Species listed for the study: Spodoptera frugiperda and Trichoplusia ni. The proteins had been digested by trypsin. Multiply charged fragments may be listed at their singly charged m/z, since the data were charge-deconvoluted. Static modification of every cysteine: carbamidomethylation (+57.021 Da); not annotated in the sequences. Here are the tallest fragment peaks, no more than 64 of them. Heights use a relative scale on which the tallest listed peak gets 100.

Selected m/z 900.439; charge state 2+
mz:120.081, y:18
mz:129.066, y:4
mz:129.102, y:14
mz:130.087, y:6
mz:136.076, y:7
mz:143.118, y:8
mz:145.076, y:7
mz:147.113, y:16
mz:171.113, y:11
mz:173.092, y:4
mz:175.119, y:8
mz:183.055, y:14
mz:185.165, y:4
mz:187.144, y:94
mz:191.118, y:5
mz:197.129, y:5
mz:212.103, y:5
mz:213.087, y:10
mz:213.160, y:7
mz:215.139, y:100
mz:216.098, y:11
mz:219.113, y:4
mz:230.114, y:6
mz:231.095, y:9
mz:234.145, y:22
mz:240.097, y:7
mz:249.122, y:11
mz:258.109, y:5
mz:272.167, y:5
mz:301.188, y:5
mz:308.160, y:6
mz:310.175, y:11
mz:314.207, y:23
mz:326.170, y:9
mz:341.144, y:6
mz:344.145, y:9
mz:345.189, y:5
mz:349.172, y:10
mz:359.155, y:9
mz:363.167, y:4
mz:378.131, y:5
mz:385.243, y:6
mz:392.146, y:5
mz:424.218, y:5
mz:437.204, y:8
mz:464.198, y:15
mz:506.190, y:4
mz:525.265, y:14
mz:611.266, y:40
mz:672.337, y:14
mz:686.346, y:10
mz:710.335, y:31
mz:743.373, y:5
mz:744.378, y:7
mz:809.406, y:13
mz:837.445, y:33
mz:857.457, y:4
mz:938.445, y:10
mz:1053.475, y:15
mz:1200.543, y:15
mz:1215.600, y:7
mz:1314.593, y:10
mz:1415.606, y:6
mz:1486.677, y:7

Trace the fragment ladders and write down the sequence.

With a charge of 2+, the precursor at m/z 900.439 amounts to 1798.863 Da as a neutral molecule.

Beginning at water plus a proton (19.018), read the y ions from the C-terminus:
y1 147.113: +128.095 = K
y2 234.145: +87.032 = S
y3 349.172: +115.027 = possibly D
y4 464.198: +115.026 = D
y5 611.266: +147.068 = F
y6 710.335: +99.069 = V
y7 809.406: +99.071 = V
y8 938.445: +129.039 = E
y9 1053.475: +115.030 = D
y10 1200.543: +147.068 = F
y11 1314.593: +114.050 = N
y13 1486.677: +172.084 = tentatively A + T, order unknown
Last y ion to MH+: 313.19 = an unread stretch

b series from the N-terminal end, starting value H+ (1.007):
b2 215.139: +214.132 = tentatively L/I + T, order unknown
b3 314.207: +99.068 = V
b4 385.243: +71.036 = A

Between the cleavages of b 385.243 and y 1314.593, by the precursor mass: 101.04 = T

Sequence with mass gaps: <214.132>VATNFDEVVFD<115.027>SK.

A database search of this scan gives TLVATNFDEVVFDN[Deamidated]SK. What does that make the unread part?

214.132: TL, 214.132 by calculation
115.027: N[Deamidated], 115.027 by calculation
Peptide mass: 1798.863 Da (calculated).

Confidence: 99%
Fragment annotation: 120.081 F immonium, 129.102 y1-H2O, 130.087 y1-NH3, 143.118 internal VA-CO, 147.113 y1, 171.113 internal VA, 173.092 internal AT, 185.165 internal LV-CO, 187.144 a2, 197.129 b2-H2O, 213.160 internal LV, 215.139 b2, 216.098 internal TN, 234.145 y2, 314.207 b3, 344.145 internal DEV, 349.172 y3, 363.167 internal TNF, 378.131 internal FDN[Deamidated], 385.243 b4, 392.146 internal FDE, 464.198 y4, 506.190 internal NFDE, 611.266 y5, 710.335 y6, 809.406 y7, 938.445 y8, 1053.475 y9, 1200.543 y10, 1314.593 y11, 1486.677 y13